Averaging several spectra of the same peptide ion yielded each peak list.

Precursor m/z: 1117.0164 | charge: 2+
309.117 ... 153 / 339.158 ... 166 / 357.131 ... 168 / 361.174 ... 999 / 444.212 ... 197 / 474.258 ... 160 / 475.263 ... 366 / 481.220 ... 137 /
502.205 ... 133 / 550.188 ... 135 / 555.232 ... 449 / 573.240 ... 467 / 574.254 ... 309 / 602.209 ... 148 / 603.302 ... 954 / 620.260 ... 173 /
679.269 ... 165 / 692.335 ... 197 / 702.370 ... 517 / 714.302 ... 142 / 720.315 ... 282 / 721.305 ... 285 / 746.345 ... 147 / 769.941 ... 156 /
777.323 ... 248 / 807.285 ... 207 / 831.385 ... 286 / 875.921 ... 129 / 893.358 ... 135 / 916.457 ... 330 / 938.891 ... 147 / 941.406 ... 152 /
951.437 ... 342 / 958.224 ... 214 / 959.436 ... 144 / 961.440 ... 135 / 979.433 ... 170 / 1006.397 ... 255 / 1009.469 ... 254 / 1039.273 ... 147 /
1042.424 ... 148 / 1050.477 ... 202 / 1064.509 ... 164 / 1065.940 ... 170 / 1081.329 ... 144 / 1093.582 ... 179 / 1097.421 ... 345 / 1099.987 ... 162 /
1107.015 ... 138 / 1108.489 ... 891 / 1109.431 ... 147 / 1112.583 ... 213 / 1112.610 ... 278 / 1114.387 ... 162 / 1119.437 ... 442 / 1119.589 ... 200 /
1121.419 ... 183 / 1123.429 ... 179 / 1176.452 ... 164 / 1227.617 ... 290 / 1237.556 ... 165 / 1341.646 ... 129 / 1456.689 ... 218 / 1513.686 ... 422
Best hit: SEVEGAFGDNDPVDVVEIGER
Certainty: 99%
Modifications: none
Molecular formula: C94H145N25O38
Theoretical neutral mass: 2232.0182 Da
Matched intensity: 45%
Identified fragments: 361.17 -> y3; 474.26 -> y4; 603.30 -> y5; 702.37 -> y6; 916.46 -> y8; 1112.58 -> y10; 1227.62 -> y11; 1341.65 -> y12; 1456.69 -> y13; 1513.69 -> y14; 959.44 -> y18 2+; 502.21 -> b5; 573.24 -> b6; 720.32 -> b7; 777.32 -> b8; 1006.40 -> b10; 1121.42 -> b11; 555.23 -> b6-H2O; 1108.49 -> precursor-NH3 2+

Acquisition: Sample: Zea mays. The spectra were recorded with CID fragmentation.